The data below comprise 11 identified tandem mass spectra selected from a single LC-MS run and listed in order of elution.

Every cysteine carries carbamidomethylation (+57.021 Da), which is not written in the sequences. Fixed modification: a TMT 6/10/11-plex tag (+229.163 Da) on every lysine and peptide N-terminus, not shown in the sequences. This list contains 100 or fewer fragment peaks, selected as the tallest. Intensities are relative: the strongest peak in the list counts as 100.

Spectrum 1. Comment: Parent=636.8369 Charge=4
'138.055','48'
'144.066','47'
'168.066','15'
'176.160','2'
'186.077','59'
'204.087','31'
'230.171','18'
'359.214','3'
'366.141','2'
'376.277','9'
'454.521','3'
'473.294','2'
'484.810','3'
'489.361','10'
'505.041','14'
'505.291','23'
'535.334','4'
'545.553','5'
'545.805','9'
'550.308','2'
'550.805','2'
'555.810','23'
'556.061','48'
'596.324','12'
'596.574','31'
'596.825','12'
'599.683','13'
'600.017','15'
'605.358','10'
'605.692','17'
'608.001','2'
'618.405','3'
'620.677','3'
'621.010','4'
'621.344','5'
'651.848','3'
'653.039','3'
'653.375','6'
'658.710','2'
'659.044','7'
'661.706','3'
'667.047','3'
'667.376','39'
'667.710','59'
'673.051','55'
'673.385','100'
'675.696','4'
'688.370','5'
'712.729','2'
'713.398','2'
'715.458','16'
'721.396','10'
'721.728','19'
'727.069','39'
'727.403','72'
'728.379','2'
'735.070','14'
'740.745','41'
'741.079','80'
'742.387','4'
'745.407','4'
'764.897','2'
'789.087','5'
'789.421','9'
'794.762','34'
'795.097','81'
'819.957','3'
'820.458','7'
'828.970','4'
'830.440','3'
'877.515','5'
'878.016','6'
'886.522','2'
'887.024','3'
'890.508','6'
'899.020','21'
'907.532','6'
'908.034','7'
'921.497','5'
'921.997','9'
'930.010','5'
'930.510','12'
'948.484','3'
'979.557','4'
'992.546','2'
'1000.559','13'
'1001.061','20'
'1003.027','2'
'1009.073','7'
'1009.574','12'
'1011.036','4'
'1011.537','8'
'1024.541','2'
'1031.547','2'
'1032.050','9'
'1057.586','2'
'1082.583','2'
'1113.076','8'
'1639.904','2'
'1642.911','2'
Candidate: ERTETPRPELK + O-linked sugar of composition HexNAc2Hex2 (+730.264 Da) (site open)
Confidence in the match: 0.90
Interpreted peaks: 138.055 HexNAc fragment oxonium, 144.066 HexNAc fragment oxonium, 168.066 HexNAc-2H2O oxonium, 186.077 HexNAc-H2O oxonium, 204.087 HexNAc oxonium, 230.171 intact tag, 359.214 b1, 366.141 HexHexNAc oxonium, 376.277 y1, 484.810 y6(2+), 489.361 y2, 505.041 Y1(4+), 505.291 Y1(4+) M+1, 535.334 y7(2+), 550.308 b7(2+), 550.805 b7(2+) M+1, 605.358 Y0(3+), 605.692 Y0(3+) M+1, 618.405 y3, 673.051 Y1(3+), 673.385 Y1(3+) M+1, 715.458 y4, 727.403 b4-18, 728.379 b4-17, 745.407 b4, 907.532 Y0(2+), 908.034 Y0(2+) M+1, 1009.073 Y1(2+), 1009.574 Y1(2+) M+1, 1082.583 b7-17

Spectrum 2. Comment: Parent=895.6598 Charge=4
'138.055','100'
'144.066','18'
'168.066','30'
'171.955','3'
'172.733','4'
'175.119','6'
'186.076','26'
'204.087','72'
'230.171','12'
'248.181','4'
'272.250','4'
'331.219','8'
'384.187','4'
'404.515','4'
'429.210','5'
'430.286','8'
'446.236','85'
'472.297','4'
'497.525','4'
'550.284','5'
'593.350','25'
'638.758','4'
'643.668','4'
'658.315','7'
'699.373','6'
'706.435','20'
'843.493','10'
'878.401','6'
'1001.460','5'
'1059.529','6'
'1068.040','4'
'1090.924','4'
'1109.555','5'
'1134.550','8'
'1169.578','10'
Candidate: TVYLHANQTGYPDPSSR carrying about 1445 Da of N-glycan of unsettled composition
Confidence in the match: 0.90
Interpreted peaks: 138.055 HexNAc fragment oxonium, 144.066 HexNAc fragment oxonium, 168.066 HexNAc-2H2O oxonium, 175.119 y1, 186.076 HexNAc-H2O oxonium, 204.087 HexNAc oxonium, 230.171 intact tag, 331.219 b1, 429.210 y4-17, 430.286 b2, 446.236 y4, 593.350 b3, 658.315 y6, 706.435 b4, 843.493 b5, 878.401 y8, 1068.040 Y0(2+), 1169.578 Y1(2+)

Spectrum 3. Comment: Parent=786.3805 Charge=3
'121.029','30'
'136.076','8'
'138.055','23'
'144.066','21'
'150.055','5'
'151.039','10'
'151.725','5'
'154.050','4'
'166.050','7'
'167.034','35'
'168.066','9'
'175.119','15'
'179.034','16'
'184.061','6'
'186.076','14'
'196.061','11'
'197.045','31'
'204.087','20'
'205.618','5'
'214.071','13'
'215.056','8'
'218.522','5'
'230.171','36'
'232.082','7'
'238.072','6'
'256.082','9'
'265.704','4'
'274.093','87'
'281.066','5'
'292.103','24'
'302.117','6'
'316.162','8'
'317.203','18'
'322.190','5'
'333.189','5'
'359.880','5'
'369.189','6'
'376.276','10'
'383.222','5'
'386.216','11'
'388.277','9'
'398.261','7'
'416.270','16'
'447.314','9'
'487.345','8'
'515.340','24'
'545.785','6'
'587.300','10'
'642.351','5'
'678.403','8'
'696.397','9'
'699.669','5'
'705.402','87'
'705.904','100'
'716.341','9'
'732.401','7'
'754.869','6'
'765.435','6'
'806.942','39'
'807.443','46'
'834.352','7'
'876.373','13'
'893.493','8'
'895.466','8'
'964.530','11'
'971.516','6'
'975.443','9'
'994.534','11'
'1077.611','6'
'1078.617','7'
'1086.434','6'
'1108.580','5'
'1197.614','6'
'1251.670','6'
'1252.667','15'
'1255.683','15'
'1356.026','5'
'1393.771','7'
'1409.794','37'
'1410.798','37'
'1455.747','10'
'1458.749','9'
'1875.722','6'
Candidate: SVVYSQAITGR and O-linked sugar of composition HexNAc1Hex1NeuAc2 (+947.323 Da), position not fixed by the fragments
Confidence in the match: 0.90
Interpreted peaks: 136.076 imm. Y, 138.055 HexNAc fragment oxonium, 144.066 HexNAc fragment oxonium, 168.066 HexNAc-2H2O oxonium, 175.119 y1, 186.076 HexNAc-H2O oxonium, 204.087 HexNAc oxonium, 230.171 intact tag, 274.093 NeuAc-H2O oxonium, 292.103 NeuAc oxonium, 316.162 y3-17, 317.203 b1, 333.189 y3, 388.277 a2, 398.261 b2-18, 416.270 b2, 487.345 a3, 515.340 b3, 678.403 b4, 705.402 Y0(2+), 705.904 Y0(2+) M+1, 732.401 y7, 765.435 b5, 806.942 Y1(2+), 807.443 Y1(2+) M+1, 893.493 b6, 895.466 y8, 964.530 b7, 994.534 y9, 1077.611 b8, 1078.617 b8 M+1, 1409.794 Y0, 1410.798 Y0 M+1

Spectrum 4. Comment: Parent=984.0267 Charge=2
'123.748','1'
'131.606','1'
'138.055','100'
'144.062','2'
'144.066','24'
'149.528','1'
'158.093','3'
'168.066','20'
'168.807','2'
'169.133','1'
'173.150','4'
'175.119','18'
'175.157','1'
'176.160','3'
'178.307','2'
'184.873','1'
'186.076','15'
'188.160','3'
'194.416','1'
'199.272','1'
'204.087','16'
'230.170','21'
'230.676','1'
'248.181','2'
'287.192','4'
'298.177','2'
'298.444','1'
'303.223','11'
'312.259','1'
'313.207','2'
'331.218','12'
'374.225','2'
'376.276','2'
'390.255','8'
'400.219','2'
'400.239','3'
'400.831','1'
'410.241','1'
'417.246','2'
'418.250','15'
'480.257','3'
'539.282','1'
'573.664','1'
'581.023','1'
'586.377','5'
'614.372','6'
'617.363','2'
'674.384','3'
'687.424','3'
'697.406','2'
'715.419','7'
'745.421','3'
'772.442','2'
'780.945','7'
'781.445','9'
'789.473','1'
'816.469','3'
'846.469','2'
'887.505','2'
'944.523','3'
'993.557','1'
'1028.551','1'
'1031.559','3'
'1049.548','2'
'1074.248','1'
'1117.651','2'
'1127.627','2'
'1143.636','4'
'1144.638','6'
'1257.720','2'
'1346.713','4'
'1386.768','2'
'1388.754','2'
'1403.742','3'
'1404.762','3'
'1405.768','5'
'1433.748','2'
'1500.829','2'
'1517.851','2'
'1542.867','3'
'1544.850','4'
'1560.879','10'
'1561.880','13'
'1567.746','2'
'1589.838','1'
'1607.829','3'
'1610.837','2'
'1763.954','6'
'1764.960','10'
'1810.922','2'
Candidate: TSPVTTAGSLLER plus O-linked sugar of composition HexNAc2 (+406.159 Da), site not determined
Confidence in the match: 0.90
Interpreted peaks: 138.055 HexNAc fragment oxonium, 144.066 HexNAc fragment oxonium, 158.093 y1-17, 168.066 HexNAc-2H2O oxonium, 175.119 y1, 186.076 HexNAc-H2O oxonium, 204.087 HexNAc oxonium, 230.170 intact tag, 298.177 internal PVT, 303.223 a1, 331.218 b1, 390.255 a2, 400.219 y3-17, 400.239 b2-18, 417.246 y3, 418.250 b2, 586.377 a4, 614.372 b4, 617.363 y5, 674.384 y6, 687.424 a5, 697.406 b5-18, 715.419 b5, 745.421 y7, 780.945 Y0(2+), 781.445 Y0(2+) M+1, 816.469 b6, 846.469 y8, 887.505 b7, 944.523 b8, 1031.559 b9, 1143.636 y11, 1144.638 b10, 1257.720 b11, 1386.768 b12, 1560.879 Y0, 1561.880 Y0 M+1, 1763.954 Y1, 1764.960 Y1 M+1

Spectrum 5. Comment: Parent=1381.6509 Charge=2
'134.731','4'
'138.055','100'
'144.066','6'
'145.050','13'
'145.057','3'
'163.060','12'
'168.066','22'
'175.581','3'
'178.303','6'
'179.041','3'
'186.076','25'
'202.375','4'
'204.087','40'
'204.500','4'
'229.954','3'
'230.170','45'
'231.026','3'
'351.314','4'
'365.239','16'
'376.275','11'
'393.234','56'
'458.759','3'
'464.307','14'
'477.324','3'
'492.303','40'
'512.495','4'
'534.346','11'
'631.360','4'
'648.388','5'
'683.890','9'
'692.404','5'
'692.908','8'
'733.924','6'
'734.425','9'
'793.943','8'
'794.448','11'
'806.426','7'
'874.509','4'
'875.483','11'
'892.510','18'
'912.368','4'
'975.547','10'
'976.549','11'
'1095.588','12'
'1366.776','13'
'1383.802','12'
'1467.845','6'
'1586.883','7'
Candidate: YVPFN[Glycan:HexNAc2Hex6]GTK
Confidence in the match: 0.90
Interpreted peaks: 138.055 HexNAc fragment oxonium, 144.066 HexNAc fragment oxonium, 168.066 HexNAc-2H2O oxonium, 186.076 HexNAc-H2O oxonium, 204.087 HexNAc oxonium, 230.170 intact tag, 365.239 a1, 376.275 y1, 393.234 b1, 464.307 a2, 477.324 y2, 492.303 b2, 534.346 y3, 631.360 y4-17, 648.388 y4, 692.404 Y0(2+), 692.908 Y0(2+) M+1, 793.943 Y1(2+), 794.448 Y1(2+) M+1, 875.483 y6-17, 892.510 y6, 1383.802 Y0, 1586.883 Y1

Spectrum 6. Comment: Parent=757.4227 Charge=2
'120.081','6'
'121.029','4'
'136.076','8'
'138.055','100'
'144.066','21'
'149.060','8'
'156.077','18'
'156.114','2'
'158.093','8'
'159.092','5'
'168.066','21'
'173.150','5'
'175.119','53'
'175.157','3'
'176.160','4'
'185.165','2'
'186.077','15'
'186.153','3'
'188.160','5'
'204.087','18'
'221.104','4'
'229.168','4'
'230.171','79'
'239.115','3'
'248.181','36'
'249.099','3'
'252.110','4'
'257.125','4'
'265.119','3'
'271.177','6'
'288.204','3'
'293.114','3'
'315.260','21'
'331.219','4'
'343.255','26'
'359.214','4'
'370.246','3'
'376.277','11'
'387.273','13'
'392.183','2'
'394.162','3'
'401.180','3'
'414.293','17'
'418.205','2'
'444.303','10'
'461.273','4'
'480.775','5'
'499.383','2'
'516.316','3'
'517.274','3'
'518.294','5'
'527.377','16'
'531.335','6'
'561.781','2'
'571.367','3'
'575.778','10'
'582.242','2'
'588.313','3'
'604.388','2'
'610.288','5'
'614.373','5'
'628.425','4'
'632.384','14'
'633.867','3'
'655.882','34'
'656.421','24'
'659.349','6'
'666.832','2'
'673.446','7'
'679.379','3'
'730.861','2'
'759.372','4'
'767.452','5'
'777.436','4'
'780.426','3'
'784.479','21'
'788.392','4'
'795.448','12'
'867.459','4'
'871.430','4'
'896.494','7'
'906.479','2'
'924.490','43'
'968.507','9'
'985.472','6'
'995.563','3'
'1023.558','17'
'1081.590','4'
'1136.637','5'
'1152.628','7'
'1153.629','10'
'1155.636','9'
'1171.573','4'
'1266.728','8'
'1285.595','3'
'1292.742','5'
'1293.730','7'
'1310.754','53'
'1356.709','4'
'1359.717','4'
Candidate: ITSTYEVIR with O-linked sugar of composition HexNAc1 (+203.079 Da) (unlocalised)
Confidence in the match: 0.90
Interpreted peaks: 136.076 imm. Y, 138.055 HexNAc fragment oxonium, 144.066 HexNAc fragment oxonium, 158.093 y1-17, 168.066 HexNAc-2H2O oxonium, 175.119 y1, 186.077 HexNAc-H2O oxonium, 204.087 HexNAc oxonium, 230.171 intact tag, 265.119 internal TY, 271.177 y2-17, 288.204 y2, 293.114 internal YE, 315.260 a1, 343.255 b1, 370.246 y3-17, 387.273 y3, 392.183 internal YEV, 394.162 internal TYE, 444.303 b2, 516.316 y4, 531.335 b3, 604.388 a4, 614.373 b4-18, 632.384 b4, 655.882 Y0(2+), 679.379 y5, 767.452 a5, 777.436 b5-18, 780.426 y6, 795.448 b5, 867.459 y7, 896.494 a6, 906.479 b6-18, 924.490 b6, 968.507 y8, 995.563 a7, 1023.558 b7, 1136.637 b8, 1310.754 Y0

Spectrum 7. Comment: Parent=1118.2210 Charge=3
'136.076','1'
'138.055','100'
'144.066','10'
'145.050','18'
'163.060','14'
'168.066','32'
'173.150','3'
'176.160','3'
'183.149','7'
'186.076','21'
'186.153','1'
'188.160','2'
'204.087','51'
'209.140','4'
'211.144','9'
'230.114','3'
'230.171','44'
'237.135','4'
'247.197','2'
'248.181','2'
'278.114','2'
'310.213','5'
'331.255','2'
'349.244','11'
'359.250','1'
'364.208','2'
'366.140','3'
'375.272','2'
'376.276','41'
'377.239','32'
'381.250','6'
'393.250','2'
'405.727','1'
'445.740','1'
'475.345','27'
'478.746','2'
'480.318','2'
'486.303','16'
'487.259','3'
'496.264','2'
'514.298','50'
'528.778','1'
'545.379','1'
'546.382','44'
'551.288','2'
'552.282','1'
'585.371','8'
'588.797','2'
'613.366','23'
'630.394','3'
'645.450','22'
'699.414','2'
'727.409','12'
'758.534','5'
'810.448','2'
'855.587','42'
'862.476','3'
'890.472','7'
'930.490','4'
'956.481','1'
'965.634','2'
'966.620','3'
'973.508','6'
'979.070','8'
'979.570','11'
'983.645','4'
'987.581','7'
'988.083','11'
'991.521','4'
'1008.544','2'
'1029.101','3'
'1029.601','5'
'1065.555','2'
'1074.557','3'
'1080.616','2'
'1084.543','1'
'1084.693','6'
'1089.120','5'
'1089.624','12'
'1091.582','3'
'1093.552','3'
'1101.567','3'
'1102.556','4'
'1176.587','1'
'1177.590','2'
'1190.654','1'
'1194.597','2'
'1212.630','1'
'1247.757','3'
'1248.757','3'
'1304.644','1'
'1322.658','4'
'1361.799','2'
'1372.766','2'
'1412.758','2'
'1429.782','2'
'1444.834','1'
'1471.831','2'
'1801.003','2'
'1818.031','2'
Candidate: FHVN[Glycan:HexNAc2Hex6]YTQPLVAVK
Confidence in the match: 0.90
Interpreted peaks: 136.076 imm. Y, 138.055 HexNAc fragment oxonium, 144.066 HexNAc fragment oxonium, 168.066 HexNAc-2H2O oxonium, 183.149 internal PL-28, 186.076 HexNAc-H2O oxonium, 204.087 HexNAc oxonium, 209.140 internal HV-28, 211.144 internal PL, 230.114 internal TQ, 230.171 intact tag, 237.135 internal HV, 278.114 internal NY, 310.213 internal PLV, 349.244 a1, 359.250 y1-17, 364.208 b4(2+), 366.140 HexHexNAc oxonium, 376.276 y1, 377.239 b1, 381.250 internal PLVA, 445.740 b5(2+), 475.345 y2, 480.318 internal PLVAV, 486.303 a2, 487.259 b6-18(2+), 496.264 b6(2+), 514.298 b2, 546.382 y3, 551.288 b7-18(2+), 585.371 a3, 613.366 b3, 645.450 y4, 699.414 a4, 727.409 b4, 758.534 y5, 855.587 y6, 862.476 a5, 890.472 b5, 966.620 y7-17, 973.508 b6-18, 983.645 y7, 987.581 Y0(2+), 988.083 Y0(2+) M+1, 991.521 b6, 1084.693 y8, 1089.120 Y1(2+), 1089.624 Y1(2+) M+1, 1101.567 b7-18, 1102.556 b7-17, 1190.654 Y2(2+), 1247.757 y9, 1248.757 y9 M+1, 1361.799 y10

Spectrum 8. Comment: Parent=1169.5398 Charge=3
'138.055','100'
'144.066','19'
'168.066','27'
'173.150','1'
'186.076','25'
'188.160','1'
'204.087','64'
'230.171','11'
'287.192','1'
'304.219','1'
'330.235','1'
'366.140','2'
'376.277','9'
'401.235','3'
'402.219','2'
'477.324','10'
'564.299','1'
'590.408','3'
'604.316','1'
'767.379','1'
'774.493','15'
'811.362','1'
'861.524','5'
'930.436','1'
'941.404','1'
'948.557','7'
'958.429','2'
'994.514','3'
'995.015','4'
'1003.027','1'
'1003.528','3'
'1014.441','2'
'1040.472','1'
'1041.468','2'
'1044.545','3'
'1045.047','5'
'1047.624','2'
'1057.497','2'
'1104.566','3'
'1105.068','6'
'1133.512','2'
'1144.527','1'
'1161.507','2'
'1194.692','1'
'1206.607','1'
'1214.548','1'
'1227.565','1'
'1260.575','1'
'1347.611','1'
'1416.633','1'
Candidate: GN[Glycan:HexNAc5Hex3]YSCFVSSPSITK
Confidence in the match: 0.90
Interpreted peaks: 138.055 HexNAc fragment oxonium, 144.066 HexNAc fragment oxonium, 168.066 HexNAc-2H2O oxonium, 186.076 HexNAc-H2O oxonium, 204.087 HexNAc oxonium, 230.171 intact tag, 287.192 b1, 366.140 HexHexNAc oxonium, 376.277 y1, 401.235 b2, 477.324 y2, 564.299 b3, 590.408 y3, 774.493 y5, 811.362 b5, 861.524 y6, 930.436 a6, 941.404 b6-17, 948.557 y7, 958.429 b6, 1003.027 Y0(2+), 1003.528 Y0(2+) M+1, 1040.472 b7-17, 1047.624 y8, 1057.497 b7, 1104.566 Y1(2+), 1105.068 Y1(2+) M+1, 1144.527 b8, 1194.692 y9

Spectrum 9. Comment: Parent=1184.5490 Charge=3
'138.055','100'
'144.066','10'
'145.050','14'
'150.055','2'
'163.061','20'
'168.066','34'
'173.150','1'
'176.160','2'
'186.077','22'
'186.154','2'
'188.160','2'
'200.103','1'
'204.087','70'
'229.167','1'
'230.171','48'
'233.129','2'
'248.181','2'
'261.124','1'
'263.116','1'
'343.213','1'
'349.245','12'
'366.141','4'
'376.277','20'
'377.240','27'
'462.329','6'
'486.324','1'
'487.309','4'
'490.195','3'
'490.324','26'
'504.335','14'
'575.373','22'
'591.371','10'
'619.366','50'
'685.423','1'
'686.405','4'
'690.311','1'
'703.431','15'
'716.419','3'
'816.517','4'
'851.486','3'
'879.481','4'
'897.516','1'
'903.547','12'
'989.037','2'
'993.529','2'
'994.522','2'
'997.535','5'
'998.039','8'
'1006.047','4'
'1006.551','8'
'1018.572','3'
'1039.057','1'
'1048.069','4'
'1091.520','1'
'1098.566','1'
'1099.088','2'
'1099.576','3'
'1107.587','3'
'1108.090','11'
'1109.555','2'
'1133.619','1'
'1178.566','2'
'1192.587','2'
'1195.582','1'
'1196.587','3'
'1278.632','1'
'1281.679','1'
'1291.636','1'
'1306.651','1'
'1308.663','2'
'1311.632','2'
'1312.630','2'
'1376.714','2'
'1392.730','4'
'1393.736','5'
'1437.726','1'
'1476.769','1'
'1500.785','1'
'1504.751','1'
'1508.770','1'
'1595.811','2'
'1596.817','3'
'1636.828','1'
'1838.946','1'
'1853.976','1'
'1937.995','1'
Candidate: FLEPYN[Glycan:HexNAc2Hex7]DSIQAQK
Confidence in the match: 0.90
Interpreted peaks: 138.055 HexNAc fragment oxonium, 144.066 HexNAc fragment oxonium, 168.066 HexNAc-2H2O oxonium, 186.077 HexNAc-H2O oxonium, 200.103 internal QA, 204.087 HexNAc oxonium, 230.171 intact tag, 233.129 internal PY-28, 261.124 internal PY, 349.245 a1, 366.141 HexHexNAc oxonium, 376.277 y1, 377.240 b1, 462.329 a2, 486.324 y2-18, 487.309 y2-17, 490.195 internal PYND, 490.324 b2, 504.335 y2, 575.373 y3, 591.371 a3, 619.366 b3, 685.423 y4-18, 686.405 y4-17, 690.311 internal PYNDSI, 703.431 y4, 716.419 b4, 816.517 y5, 851.486 a5, 879.481 b5, 903.547 y6, 993.529 b6, 1006.047 Y0(2+), 1006.551 Y0(2+) M+1, 1018.572 y7, 1091.520 b7-17, 1107.587 Y1(2+), 1178.566 b8-17, 1195.582 b8, 1291.636 b9-17, 1308.663 b9, 1392.730 y10, 1393.736 y10 M+1, 1504.751 y11-17

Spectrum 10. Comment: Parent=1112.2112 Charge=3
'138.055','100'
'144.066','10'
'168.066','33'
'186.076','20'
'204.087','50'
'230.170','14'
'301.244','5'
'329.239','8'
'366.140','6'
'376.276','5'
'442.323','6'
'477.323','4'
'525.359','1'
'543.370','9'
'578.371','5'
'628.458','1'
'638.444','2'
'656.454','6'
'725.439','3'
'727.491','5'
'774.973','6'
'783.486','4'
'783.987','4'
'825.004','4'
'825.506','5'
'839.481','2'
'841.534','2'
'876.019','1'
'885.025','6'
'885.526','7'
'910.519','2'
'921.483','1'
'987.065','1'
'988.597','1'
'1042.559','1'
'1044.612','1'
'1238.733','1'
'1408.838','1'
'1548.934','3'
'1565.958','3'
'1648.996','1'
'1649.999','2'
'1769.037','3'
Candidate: VLTLANFTTK, glycosylated (about 1769 Da of glycan, composition uncertain)
Confidence in the match: 0.90
Interpreted peaks: 138.055 HexNAc fragment oxonium, 144.066 HexNAc fragment oxonium, 168.066 HexNAc-2H2O oxonium, 186.076 HexNAc-H2O oxonium, 204.087 HexNAc oxonium, 230.170 intact tag, 301.244 a1, 329.239 b1, 366.140 HexHexNAc oxonium, 376.276 y1, 442.323 b2, 477.323 y2, 525.359 b3-18, 543.370 b3, 578.371 y3, 628.458 a4, 638.444 b4-18, 656.454 b4, 725.439 y4, 727.491 b5, 783.486 Y0(2+), 783.987 Y0(2+) M+1, 839.481 y5, 841.534 b6, 885.025 Y1(2+), 885.526 Y1(2+) M+1, 910.519 y6, 988.597 b7, 1565.958 Y0, 1769.037 Y1

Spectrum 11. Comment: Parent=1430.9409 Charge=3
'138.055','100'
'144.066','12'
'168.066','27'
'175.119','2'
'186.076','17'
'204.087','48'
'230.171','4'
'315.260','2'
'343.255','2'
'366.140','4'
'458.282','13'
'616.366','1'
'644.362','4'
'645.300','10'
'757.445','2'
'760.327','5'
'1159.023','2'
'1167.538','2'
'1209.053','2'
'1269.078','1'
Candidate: LDWLGNCSGLNDDSYGYR carrying about 1956 Da of N-glycan of unsettled composition, taking the precursor as the M+1 isotope peak
Confidence in the match: 0.90
Interpreted peaks: 138.055 HexNAc fragment oxonium, 144.066 HexNAc fragment oxonium, 168.066 HexNAc-2H2O oxonium, 175.119 y1, 186.076 HexNAc-H2O oxonium, 204.087 HexNAc oxonium, 230.171 intact tag, 315.260 a1, 343.255 b1, 366.140 HexHexNAc oxonium, 458.282 b2, 616.366 a3, 644.362 b3, 645.300 y5, 757.445 b4, 760.327 y6, 1167.538 Y0(2+), 1269.078 Y1(2+)

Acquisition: The sample was sourced from Mus musculus. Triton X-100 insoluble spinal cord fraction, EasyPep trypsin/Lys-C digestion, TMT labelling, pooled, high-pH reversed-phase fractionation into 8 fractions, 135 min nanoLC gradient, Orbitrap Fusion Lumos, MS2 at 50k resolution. Recorded for this sample: material: spinal cord, Triton X-100 insoluble fraction; extract: 0.5% Triton X-100 insoluble fraction. Digestion: trypsin. The measurements were made on Orbitrap Fusion Lumos.